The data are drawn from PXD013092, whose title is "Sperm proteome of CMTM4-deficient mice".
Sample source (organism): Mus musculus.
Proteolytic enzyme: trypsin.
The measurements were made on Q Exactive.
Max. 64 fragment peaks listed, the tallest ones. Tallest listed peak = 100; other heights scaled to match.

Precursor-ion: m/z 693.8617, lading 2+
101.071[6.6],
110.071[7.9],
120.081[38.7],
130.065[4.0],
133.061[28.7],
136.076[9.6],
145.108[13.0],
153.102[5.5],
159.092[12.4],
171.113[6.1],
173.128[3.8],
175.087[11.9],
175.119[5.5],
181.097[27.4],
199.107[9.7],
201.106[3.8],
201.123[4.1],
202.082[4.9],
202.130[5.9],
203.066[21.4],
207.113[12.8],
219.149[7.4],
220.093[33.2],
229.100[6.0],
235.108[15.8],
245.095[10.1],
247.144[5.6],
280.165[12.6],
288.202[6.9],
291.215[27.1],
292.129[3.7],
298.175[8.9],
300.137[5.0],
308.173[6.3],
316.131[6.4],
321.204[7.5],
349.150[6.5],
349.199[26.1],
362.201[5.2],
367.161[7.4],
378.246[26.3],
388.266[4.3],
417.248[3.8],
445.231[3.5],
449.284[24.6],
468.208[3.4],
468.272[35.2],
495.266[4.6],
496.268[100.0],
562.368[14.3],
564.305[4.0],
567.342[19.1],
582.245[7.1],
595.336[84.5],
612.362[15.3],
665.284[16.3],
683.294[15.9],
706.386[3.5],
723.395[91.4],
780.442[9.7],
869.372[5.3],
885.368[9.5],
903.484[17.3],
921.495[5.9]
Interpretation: (+144.10)-GFFVQPTVFSN
Assignment confidence: 99%
PTMs: an iTRAQ 4-plex tag on the N-terminus; Formula: C64[13C]3H95N14[15N]O17; Calculated mass: 1385.7101 Da; Intensity explained: 68%; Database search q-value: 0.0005; Neutral mass: 1385.709 Da; Peptide ends: one end was not made by the enzyme; Order not shown by the fragments: P6-T7
Peak annotations:
101.071[6.6] "imm(Q)",
110.071[7.9] "?",
120.081[38.7] "imm(F)",
130.065[4.0] "?",
133.061[28.7] "y1",
136.076[9.6] "?",
145.108[13.0] "tag ion",
153.102[5.5] "?",
159.092[12.4] "?",
171.113[6.1] "int. PT-CO",
173.128[3.8] "int. TV-CO",
175.087[11.9] "?",
175.119[5.5] "?",
181.097[27.4] "int. PT-H2O",
199.107[9.7] "int. PT",
201.106[3.8] "?",
201.123[4.1] "int. TV",
202.082[4.9] "y2-H2O",
202.130[5.9] "b1",
203.066[21.4] "y2-NH3",
207.113[12.8] "int. FS-CO",
219.149[7.4] "int. FV-CO",
220.093[33.2] "y2",
229.100[6.0] "?",
235.108[15.8] "int. FS",
245.095[10.1] "?",
247.144[5.6] "int. FV",
280.165[12.6] "int. PTV-H2O",
288.202[6.9] "?",
291.215[27.1] "?",
292.129[3.7] "?",
298.175[8.9] "int. PTV",
300.137[5.0] "?",
308.173[6.3] "?",
316.131[6.4] "?",
321.204[7.5] "a2",
349.150[6.5] "y3-H2O",
349.199[26.1] "b2",
362.201[5.2] "?",
367.161[7.4] "y3",
378.246[26.3] "?",
388.266[4.3] "?",
417.248[3.8] "?",
445.231[3.5] "?",
449.284[24.6] "?",
468.208[3.4] "?",
468.272[35.2] "a3",
495.266[4.6] "?",
496.268[100.0] "b3",
562.368[14.3] "?",
564.305[4.0] "?",
567.342[19.1] "a4",
582.245[7.1] "?",
595.336[84.5] "b4",
612.362[15.3] "?",
665.284[16.3] "?",
683.294[15.9] "?",
706.386[3.5] "?",
723.395[91.4] "b5",
780.442[9.7] "?",
869.372[5.3] "?",
885.368[9.5] "?",
903.484[17.3] "b7-H2O",
921.495[5.9] "b7"